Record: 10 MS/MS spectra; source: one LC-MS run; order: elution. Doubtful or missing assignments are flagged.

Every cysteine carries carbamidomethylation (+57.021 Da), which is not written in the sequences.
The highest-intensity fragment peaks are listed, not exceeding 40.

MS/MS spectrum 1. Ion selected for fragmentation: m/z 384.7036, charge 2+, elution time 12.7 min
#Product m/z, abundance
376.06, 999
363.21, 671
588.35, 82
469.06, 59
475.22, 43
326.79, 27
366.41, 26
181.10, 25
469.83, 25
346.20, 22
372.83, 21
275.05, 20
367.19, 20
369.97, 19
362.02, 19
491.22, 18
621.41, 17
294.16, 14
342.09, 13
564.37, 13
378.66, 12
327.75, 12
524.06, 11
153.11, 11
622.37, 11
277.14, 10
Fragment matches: 181.10: b1, 346.20: y4, 376.06: precursor-H2O²⁺, 475.22: y5, 588.35: y6
Proposed peptide: [Carbamyl]-HLEAGAK
ID confidence: 0.35
Competing matches: [Carbamyl]-HIEAGAK [0.35]
Mass alone cannot separate the I and L versions.

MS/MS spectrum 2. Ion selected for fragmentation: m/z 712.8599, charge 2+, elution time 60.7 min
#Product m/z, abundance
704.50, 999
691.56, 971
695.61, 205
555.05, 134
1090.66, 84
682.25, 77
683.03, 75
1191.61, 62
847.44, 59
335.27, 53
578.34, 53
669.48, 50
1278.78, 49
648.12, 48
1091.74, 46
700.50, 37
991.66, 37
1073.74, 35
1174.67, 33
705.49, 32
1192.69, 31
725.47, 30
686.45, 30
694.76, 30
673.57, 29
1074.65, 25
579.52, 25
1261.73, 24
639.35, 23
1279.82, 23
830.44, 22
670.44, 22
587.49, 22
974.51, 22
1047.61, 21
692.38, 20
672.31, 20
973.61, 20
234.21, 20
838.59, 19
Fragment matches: 234.21: y2, 335.27: y3, 555.05: y11²⁺, 578.34: y6, 579.52: y6 M+1, 648.12: y13²⁺, 700.50: b7, 725.47: y7, 830.44: b8-NH3, 838.59: y8, 847.44: b8, 973.61: b10-H2O, 974.51: b10-NH3, 991.66: b10, 1073.74: b11-NH3, 1074.65: b11-NH3 M+1, 1090.66: b11, 1174.67: b12-NH3, 1191.61: b12, 1192.69: b12 M+1, 1261.73: b13-NH3, 1278.78: b13, 1279.82: b13 M+1
Proposed peptide: [Carbamyl]-SGEGGRLFGSVTSK
ID confidence: 0.85

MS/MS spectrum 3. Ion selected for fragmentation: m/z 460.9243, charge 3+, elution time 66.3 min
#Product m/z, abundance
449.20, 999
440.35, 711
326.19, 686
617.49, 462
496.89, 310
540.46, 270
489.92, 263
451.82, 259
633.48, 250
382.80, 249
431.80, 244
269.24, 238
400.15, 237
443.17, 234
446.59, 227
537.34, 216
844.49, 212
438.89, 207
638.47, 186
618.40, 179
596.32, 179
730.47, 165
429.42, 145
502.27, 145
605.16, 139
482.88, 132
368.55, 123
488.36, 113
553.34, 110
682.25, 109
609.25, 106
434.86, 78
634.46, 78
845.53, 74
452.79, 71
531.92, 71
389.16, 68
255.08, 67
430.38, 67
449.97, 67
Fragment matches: 269.24: b4²⁺ or b2-H2O, 326.19: b5²⁺, 382.80: b6²⁺, 389.16: y3, 400.15: b3, 440.35: b7²⁺, 496.89: b8²⁺, 502.27: y4, 537.34: b4, 553.34: b9²⁺, 617.49: y5, 618.40: y5 M+1, 730.47: y6, 844.49: y7, 845.53: y7 M+1
Proposed peptide: [Carbamyl]-RSLHNLDILEK
ID confidence: 0.75

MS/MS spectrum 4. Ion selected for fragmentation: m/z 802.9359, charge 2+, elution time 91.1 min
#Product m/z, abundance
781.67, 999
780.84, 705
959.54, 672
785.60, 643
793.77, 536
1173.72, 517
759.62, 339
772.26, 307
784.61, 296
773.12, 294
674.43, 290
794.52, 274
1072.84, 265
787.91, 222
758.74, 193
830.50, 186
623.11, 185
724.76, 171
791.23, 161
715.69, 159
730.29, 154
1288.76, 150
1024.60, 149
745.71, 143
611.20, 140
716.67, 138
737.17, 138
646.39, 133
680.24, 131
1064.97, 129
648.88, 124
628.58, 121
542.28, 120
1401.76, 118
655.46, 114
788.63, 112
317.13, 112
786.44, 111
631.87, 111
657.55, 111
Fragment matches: none
Proposed peptide: unknown

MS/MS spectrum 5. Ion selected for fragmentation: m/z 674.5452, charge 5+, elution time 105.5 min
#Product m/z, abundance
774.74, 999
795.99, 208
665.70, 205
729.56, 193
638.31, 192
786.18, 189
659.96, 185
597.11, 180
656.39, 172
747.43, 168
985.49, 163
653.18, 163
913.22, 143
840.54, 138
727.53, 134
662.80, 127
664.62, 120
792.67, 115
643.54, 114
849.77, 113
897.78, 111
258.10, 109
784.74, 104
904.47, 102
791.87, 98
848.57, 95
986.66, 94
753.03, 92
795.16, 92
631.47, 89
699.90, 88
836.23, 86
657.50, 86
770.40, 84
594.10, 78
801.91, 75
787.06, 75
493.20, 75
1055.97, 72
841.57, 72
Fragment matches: 258.10: y2-NH3, 493.20: b8²⁺, 638.31: y17³⁺, 664.62: y12²⁺ or b11²⁺, 729.56: b12²⁺, 786.18: b13²⁺ or y14²⁺, 836.23: y15²⁺, 848.57: b7, 849.77: b14²⁺, 985.49: b8, 986.66: b8 M+1
Proposed peptide: [Carbamyl]-GELTRTFHPDMEIKVEDNVLTVARPSDQK
ID confidence: 0.35

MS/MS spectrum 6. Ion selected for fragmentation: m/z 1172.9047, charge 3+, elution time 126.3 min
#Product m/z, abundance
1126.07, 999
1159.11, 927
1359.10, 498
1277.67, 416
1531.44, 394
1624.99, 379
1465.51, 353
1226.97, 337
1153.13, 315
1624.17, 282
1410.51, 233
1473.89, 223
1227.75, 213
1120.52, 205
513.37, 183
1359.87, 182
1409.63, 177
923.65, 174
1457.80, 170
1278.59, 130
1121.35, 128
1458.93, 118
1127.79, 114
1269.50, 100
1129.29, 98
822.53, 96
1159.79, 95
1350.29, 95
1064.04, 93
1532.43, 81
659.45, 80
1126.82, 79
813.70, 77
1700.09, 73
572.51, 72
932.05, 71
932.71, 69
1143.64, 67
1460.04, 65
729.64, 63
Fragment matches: 513.37: y4, 572.51: b4, 729.64: y13²⁺, 813.70: y7, 932.05: y16²⁺, 1120.52: y19²⁺, 1127.79: y10, 1129.29: b18-H2O²⁺, 1226.97: y21²⁺, 1277.67: b10, 1278.59: b10 M+1, 1359.10: y23²⁺, 1409.63: y24²⁺, 1457.80: y13, 1458.93: y13 M+1, 1624.17: y27²⁺, 1700.09: y15
Proposed peptide: [Carbamyl]-VKWDQTYTPDDYVYEISQDNSLSNVPLRK
ID confidence: 0.35

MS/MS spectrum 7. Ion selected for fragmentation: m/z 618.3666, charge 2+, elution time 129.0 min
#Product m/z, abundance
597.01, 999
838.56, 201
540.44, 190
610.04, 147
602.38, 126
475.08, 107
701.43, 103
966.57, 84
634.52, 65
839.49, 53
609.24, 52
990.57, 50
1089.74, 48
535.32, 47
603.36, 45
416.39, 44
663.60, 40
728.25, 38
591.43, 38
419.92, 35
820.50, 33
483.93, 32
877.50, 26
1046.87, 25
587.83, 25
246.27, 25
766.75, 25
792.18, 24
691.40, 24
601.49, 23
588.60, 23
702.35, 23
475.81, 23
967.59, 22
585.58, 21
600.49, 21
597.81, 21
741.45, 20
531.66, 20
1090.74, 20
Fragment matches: 246.27: y2, 416.39: y4, 419.92: y7²⁺, 483.93: y8²⁺, 535.32: b4, 540.44: y9²⁺, 602.38: y5, 603.36: y5 M+1, 634.52: b5, 701.43: y6, 702.35: y6 M+1, 820.50: b6, 838.56: y7, 839.49: y7 M+1, 877.50: b7, 966.57: y8, 967.59: y8 M+1, 990.57: b8, 1089.74: b9, 1090.74: b9 M+1
Proposed peptide: [Carbamyl]-LLQHVWGIVK
ID confidence: 0.85

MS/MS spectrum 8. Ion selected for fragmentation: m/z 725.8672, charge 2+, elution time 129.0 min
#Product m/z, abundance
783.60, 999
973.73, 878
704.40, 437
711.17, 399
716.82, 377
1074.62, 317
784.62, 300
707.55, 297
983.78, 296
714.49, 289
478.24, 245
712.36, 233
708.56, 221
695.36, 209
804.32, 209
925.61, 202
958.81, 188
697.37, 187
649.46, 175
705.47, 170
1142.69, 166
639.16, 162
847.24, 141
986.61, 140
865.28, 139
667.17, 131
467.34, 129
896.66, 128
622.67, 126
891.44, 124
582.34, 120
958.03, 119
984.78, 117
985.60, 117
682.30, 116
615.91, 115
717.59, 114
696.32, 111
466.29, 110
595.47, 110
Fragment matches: none
Proposed peptide: unassigned

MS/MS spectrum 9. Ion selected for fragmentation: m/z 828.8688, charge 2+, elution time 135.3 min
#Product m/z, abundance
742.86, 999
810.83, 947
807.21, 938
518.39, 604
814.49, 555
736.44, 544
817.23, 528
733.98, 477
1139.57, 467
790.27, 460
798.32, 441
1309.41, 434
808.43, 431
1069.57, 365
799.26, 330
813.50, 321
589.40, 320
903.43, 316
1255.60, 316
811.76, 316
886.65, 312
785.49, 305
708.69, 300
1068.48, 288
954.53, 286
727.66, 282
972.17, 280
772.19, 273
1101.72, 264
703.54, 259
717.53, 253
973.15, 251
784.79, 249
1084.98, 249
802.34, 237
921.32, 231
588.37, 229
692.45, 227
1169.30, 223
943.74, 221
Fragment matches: 518.39: y5, 588.37: b4, 589.40: y6, 692.45: y12²⁺, 736.44: y7, 742.86: y13²⁺, 790.27: b6, 903.43: b7-H2O, 921.32: b7, 954.53: y9, 1068.48: b8, 1069.57: y10, 1139.57: b9, 1255.60: y11
Proposed peptide: [Carbamyl]-ETQWDSMFAGLNSK
ID confidence: 0.90

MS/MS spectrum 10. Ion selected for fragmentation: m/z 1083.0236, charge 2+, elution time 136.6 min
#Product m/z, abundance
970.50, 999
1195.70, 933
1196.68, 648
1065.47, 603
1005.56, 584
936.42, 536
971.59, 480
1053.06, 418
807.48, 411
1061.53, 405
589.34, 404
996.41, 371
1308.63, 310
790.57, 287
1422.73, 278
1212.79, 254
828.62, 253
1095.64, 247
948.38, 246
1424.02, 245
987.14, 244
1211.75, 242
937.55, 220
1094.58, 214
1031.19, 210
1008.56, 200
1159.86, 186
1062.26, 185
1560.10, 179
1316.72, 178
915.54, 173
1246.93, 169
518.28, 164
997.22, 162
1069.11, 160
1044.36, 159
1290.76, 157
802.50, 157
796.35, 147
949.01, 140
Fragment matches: 518.28: y5, 589.34: y6, 807.48: y8, 936.42: y9, 937.55: y9 M+1, 970.50: b9, 971.59: b9 M+1, 1094.58: y11, 1195.70: y12, 1196.68: y12 M+1, 1211.75: b12-H2O, 1308.63: y13, 1422.73: y14
Proposed peptide: [Carbamyl]-ILSESGLNITSAESMADGAQK
ID confidence: 0.35

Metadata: Origin (species): Bacillus subtilis subsp. subtilis str. 168. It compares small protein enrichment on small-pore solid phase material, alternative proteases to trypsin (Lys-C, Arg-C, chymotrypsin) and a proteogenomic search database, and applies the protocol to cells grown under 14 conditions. Recorded for this sample: strain: 168 trp+; material: cells; extract: Lys-C digest; method: LTQ Orbitrap Elite, CID. enzyme=trypsin. Dissociation method: CID. Fragments were measured at unit resolution, so match them within 0.5 m/z.